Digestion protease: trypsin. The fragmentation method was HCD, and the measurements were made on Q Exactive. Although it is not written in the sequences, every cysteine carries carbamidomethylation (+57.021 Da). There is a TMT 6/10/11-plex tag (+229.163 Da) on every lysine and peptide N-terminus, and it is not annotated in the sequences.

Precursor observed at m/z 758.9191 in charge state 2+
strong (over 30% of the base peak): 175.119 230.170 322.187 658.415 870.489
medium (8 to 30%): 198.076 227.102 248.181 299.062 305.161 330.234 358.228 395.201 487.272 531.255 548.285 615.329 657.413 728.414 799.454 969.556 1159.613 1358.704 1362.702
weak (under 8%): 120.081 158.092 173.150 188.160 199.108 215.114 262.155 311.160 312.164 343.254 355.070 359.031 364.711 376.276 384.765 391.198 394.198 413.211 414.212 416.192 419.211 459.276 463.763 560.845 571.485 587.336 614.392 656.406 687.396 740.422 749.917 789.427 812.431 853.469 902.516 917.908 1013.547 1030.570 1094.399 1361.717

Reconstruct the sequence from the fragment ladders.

The precursor m/z of 758.9191 at charge 2+ translates to a neutral mass of 1515.824 Da.

y series, C-terminal end first, starting from the mass of water plus a proton (19.018):
y1 175.119: +156.101 = R
y2 322.187: +147.068 = F
y4 548.285: +226.098 = a gap consistent with E + P
y 789.427: +241.142 = a gap consistent with L/I + Q
y 902.516: +113.089 = L/I
y 1030.570: +128.054 = Q
y 1159.613: +129.043 = E
Remaining mass between the last y ion and MH+: 357.22 = Q with the terminal +229.16

b series, N-terminal end first, starting from the mass of a proton (1.007):
b1 358.228: +357.221 = Q with the terminal +229.16
b2 487.272: +129.044 = E
b3 615.329: +128.057 = Q
b4 728.414: +113.085 = L/I
b5 799.454: +71.040 = A
b6 870.489: +71.035 = A
b7 969.556: +99.067 = V

Result: QEQLAAV{226.098}FR, incomplete where a mass is shown. L stands for leucine or isoleucine, which have the same mass.

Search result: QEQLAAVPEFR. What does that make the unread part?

The gap of 226.098 is PE, calculated 226.095.
Total: 1515.825 Da calculated, 1515.824 Da from the precursor.

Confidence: high
Annotation: {"y2": 322.187, "cleaved tag": 230.170, "b6": 870.489, "y1": 175.119, "b3": 615.329, "b5": 799.454, "b1": 358.228, "y4-NH3": 531.255, "y4": 548.285, "b4": 728.414, "int PE": 227.102, "b2": 487.272, "b7": 969.556, "y10": 1159.613, "y2-NH3": 305.161, "a1": 330.234, "y1-NH3": 158.092, "y9-NH3": 1013.547, "y7": 789.427, "a3": 587.336, "y9": 1030.570, "immonium F": 120.081, "y8": 902.516, "a2": 459.276, "p-H2O²⁺": 749.917, "b6-NH3": 853.469, "int PE-CO": 199.108}